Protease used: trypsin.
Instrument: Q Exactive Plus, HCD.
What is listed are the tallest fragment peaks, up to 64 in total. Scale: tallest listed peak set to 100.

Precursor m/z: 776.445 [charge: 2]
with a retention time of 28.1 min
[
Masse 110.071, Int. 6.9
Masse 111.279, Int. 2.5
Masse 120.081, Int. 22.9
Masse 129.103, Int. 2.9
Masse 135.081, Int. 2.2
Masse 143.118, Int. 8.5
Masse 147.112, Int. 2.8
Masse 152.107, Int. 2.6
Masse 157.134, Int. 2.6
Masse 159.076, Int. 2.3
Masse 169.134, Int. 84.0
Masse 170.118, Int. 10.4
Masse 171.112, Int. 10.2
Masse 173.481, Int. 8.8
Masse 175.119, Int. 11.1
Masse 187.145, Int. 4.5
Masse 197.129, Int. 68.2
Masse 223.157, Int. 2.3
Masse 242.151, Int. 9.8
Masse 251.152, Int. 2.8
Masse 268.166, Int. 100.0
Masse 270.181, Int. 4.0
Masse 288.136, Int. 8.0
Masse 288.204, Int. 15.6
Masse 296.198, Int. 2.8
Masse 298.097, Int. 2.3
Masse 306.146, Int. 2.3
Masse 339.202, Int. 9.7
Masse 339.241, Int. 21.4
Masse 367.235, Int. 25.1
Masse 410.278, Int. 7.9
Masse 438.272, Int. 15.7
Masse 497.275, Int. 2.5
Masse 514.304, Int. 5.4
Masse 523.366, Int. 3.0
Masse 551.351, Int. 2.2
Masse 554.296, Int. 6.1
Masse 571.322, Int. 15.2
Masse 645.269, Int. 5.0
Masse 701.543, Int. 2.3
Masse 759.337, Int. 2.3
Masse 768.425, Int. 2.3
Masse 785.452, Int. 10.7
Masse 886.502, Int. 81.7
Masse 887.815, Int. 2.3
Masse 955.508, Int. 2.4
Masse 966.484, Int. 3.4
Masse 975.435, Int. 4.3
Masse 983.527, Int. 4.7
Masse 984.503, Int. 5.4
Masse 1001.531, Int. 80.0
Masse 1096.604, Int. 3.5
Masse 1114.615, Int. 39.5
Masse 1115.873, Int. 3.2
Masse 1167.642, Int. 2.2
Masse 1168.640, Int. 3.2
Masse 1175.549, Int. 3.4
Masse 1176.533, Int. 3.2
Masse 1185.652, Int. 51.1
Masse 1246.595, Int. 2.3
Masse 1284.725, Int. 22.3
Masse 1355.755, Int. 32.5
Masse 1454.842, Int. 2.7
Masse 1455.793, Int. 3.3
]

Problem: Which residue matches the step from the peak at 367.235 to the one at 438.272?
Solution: Measured gap 71.037 versus residue mass 71.037: a match to alanine (A).

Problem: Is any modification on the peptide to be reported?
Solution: Yes, the peptide carries hydroxyisobutyrylation on K9.

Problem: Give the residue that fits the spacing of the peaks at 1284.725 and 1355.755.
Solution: Spacing 71.030 -> alanine (A), residue mass 71.037.

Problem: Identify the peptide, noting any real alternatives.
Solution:
1) PVAVALDTK(hib)GPEIR	90%

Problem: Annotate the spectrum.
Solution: 175.119 (y1), 288.204 (y2), 514.304 (y4), 571.322 (y5), 785.452 (y6), 886.502 (y7), 1001.531 (y8), 1114.615 (y9), 1185.652 (y10), 1284.725 (y11), 1355.755 (y12), 197.129 (b2), 268.166 (b3), 367.235 (b4), 438.272 (b5), 497.275 (y4-NH3), 554.296 (y5-NH3), 768.425 (y6-NH3), 983.527 (y8-H2O), 984.503 (y8-NH3), 1096.604 (y9-H2O), 1167.642 (y10-H2O), 169.134 (a2), 339.241 (a4), 410.278 (a5), 143.118 (VA-CO internal), 171.112 (VA internal), 242.151 (AVA internal), 270.181 (VAV internal)

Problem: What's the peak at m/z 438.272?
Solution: The signal at m/z 438.272 corresponds to b5, namely the first 5 residues (PVAVA), charge 1+.